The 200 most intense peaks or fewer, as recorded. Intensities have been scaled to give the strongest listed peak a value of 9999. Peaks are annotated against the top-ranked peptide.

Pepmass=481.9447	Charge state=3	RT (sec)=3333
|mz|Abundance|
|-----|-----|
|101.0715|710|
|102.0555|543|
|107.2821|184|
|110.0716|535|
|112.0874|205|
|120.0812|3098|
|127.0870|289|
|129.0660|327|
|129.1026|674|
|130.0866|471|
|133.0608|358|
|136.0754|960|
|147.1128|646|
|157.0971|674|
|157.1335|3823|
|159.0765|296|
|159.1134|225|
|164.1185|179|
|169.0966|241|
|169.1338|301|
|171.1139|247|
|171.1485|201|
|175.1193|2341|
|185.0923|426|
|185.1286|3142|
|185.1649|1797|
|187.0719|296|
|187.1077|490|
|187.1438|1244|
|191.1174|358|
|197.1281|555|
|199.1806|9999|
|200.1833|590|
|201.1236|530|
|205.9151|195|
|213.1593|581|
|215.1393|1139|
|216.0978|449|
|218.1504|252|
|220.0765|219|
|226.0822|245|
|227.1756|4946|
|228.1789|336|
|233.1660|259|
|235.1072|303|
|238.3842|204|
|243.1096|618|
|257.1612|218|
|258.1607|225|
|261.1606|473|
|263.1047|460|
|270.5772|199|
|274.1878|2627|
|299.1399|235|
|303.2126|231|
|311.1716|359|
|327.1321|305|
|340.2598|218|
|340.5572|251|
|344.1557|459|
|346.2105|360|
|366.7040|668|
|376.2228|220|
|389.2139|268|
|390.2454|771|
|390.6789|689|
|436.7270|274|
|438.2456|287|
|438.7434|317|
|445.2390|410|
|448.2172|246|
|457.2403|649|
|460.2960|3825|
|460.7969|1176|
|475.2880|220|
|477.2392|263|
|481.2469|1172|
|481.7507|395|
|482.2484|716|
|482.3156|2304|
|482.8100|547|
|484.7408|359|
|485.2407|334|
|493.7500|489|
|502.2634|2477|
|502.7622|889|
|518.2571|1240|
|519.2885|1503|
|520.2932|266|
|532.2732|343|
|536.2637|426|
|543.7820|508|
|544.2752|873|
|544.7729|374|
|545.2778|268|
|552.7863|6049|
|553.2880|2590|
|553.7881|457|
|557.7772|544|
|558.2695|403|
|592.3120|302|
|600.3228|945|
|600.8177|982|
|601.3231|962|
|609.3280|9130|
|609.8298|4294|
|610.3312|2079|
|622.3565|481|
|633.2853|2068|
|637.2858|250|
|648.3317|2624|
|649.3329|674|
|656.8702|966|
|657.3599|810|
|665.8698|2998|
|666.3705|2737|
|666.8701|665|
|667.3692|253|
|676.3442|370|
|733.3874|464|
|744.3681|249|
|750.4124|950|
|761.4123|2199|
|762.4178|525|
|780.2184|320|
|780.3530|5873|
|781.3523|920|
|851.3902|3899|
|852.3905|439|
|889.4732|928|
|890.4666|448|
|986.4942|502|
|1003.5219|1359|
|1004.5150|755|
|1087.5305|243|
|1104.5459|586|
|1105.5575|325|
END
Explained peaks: 101.0715 is Imm-Q, 102.0555 is Imm-E, 112.0874 is Imm-R-17, 175.1193 is y1, 187.1438 is int LT-28, 197.1281 is int LT-18, 199.1806 is a2, 200.1833 is a2 M+1, 215.1393 is int LT, 216.0978 is int TN, 227.1756 is b2, 228.1789 is b2 M+1, 243.1096 is int NQ, 303.2126 is y2, 340.2598 is b3, 344.1557 is int TNQ, 390.2454 is y3, 436.7270 is y7-17^2, 445.2390 is y7^2, 457.2403 is int LTNQ, 493.7500 is y8-17^2, 502.2634 is y8^2, 502.7622 is y8^2 M+1, 519.2885 is y4, 520.2932 is y4 M+1, 543.7820 is y9-18^2, 544.2752 is y9-17^2, 544.7729 is y9-17^2 M+1, 545.2778 is y9-17^2 M+2, 552.7863 is y9^2, 553.2880 is y9^2 M+1, 553.7881 is y9^2 M+2, 600.3228 is y10-18^2, 600.8177 is y10-17^2, 601.3231 is y10-17^2 M+1, 609.3280 is y10^2, 609.8298 is y10^2 M+1, 610.3312 is y10^2 M+2, 648.3317 is y5, 649.3329 is y5 M+1, 656.8702 is y11-18^2, 657.3599 is y11-17^2, 665.8698 is y11^2, 666.3705 is y11^2 M+1, 666.8701 is y11^2 M+2, 667.3692 is y11^2 M+3, 761.4123 is y6, 762.4178 is y6 M+1, 889.4732 is y7, 986.4942 is y8-17, 1003.5219 is y8, 1087.5305 is y9-17
Assignment: ILLTNQLEESKR
Chance of being right: 99%
Mods: none
Theoretical neutral mass: 1442.8093 Da
Error: +2.1 ppm
Intensity explained: 55%
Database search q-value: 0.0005
Species: Pristionchus pacificus
Order not fixed by the main ion series: none

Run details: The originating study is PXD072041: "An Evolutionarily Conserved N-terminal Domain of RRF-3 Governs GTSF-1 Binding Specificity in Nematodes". The study covers Caenorhabditis briggsae and Pristionchus pacificus. Conditions of this sample: material: whole animals (gravid adults); genotype: wild type; treatment: IgG control (rabbit IgG); time: adult; extract: immunoprecipitation. Digestion was done with trypsin. Recorded with HCD fragmentation (instrument: Q Exactive Plus).